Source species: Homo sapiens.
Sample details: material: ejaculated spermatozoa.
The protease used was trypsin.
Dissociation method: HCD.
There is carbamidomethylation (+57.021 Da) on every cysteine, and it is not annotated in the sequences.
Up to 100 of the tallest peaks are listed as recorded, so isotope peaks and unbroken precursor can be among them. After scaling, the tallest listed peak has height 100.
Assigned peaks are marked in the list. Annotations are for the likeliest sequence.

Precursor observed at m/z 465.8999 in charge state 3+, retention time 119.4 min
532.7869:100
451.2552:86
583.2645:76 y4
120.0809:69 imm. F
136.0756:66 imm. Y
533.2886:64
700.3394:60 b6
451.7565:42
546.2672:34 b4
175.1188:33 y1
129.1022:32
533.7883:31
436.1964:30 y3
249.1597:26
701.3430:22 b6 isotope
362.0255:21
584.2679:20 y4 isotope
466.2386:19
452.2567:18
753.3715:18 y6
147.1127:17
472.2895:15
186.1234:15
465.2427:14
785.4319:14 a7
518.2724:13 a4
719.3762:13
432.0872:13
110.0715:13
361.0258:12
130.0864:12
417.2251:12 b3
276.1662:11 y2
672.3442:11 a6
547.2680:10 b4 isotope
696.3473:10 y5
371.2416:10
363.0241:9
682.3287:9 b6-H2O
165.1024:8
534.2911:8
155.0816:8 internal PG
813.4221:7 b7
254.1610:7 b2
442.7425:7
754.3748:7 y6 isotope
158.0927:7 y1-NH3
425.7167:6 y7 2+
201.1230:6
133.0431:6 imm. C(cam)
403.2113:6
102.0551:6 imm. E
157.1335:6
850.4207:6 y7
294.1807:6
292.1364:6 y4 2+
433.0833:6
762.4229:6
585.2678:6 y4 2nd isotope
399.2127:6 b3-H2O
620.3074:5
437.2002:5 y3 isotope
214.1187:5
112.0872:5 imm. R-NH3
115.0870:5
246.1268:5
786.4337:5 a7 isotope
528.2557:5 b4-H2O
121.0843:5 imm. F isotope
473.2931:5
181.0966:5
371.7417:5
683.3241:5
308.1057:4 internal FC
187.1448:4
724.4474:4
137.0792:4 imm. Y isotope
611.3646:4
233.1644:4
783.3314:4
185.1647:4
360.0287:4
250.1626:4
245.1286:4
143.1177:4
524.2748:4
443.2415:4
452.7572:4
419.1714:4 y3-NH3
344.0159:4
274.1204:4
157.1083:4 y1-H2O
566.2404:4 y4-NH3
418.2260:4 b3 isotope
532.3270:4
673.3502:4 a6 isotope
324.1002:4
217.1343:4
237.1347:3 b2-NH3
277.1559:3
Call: RPYEPGIFCTR
Certainty: confident, 99%
Modified residues: only the fixed ones
Mass error: +1.0 ppm
Bond coverage: 9 of 10
Species: Homo sapiens
Neutral mass: 1394.678 Da
Order taken from the database: R1-P2